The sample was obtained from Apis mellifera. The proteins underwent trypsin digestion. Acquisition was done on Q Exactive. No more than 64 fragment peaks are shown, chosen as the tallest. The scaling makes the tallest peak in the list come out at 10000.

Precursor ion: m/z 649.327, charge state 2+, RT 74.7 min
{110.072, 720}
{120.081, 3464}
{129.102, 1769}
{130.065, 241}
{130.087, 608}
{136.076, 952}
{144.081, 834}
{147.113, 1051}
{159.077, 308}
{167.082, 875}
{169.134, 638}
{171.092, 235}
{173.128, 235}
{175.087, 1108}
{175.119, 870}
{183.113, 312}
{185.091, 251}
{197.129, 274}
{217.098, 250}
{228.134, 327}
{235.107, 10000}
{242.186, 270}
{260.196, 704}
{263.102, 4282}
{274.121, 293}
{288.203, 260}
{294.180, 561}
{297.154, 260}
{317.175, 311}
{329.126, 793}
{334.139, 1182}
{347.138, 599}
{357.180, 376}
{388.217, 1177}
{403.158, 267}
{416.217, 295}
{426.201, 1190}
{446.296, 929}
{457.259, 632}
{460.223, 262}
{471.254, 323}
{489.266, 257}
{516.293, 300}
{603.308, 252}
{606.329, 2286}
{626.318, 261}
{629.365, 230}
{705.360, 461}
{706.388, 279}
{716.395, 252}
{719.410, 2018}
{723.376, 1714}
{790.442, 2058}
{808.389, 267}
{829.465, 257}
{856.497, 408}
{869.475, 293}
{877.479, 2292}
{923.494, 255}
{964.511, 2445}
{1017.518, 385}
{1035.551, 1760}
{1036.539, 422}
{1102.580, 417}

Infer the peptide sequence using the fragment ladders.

Precursor (2+) at m/z 649.327: neutral mass 1296.639 Da.

y series, reading in from the C-terminus, initial value water plus a proton (19.018):
y1 147.113: +128.095 = K
y2 260.196: +113.083 = L/I
y4 446.296: +186.100 = a gap consistent with S + V
y5 606.329: +160.033 = C(+57.02)
y6 719.410: +113.081 = L/I
y7 790.442: +71.032 = A
y8 877.479: +87.037 = S
y9 964.511: +87.032 = S
y10 1035.551: +71.040 = A
Taking the last y ion from MH+ leaves 262.10 = a gap consistent with D + F, or M + M

Series: b; read from: N-terminus; start: a proton (1.007):
b2 263.102: +262.095 = a gap consistent with D + F, or M + M
b3 334.139: +71.037 = A

Combined: [262.095 Da]ASSALC(+57.02)[186.100 Da]LK. These steps give only the mass of each gap. Read L as L or I.

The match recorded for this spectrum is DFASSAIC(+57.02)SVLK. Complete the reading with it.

DF accounts for the 262.095 gap (calc. 262.095).
SV accounts for the 186.100 gap (calc. 186.100).
Peptide mass: 1296.638 Da (calculated).

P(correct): 0.99
Annotated peaks:
147.113 → y1
260.196 → y2
446.296 → y4
606.329 → y5
719.410 → y6
790.442 → y7
877.479 → y8
964.511 → y9
1035.551 → y10
263.102 → b2
334.139 → b3
129.102 → y1-H2O
130.087 → y1-NH3
242.186 → y2-H2O
403.158 → b4-H2O
235.107 → a2
159.077 → internal-AS
274.121 → internal-IC(+57.02)
329.126 → internal-C(+57.02)SV-H2O
347.138 → internal-C(+57.02)SV
460.223 → internal-IC(+57.02)SV
120.081 → imm F